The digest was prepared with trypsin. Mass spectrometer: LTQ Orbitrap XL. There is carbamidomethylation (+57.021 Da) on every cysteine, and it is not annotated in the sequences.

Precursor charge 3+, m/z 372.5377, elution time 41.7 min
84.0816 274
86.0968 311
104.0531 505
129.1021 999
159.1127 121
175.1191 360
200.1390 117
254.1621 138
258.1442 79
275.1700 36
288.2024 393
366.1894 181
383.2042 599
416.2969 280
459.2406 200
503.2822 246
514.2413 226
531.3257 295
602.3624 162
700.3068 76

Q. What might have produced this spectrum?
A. RPEMADKLR
Chance of being right: 99%

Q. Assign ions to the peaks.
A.
immonium K-NH3: 84.0816
immonium L/I: 86.0968
immonium M: 104.0531
y1: 175.1191
y3-NH3 2+: 200.1390
b2: 254.1621
y2: 288.2024
b3: 383.2042
y3: 416.2969
b4: 514.2413
y4: 531.3257
y5: 602.3624
b6: 700.3068

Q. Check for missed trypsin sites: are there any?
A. 1: after K7.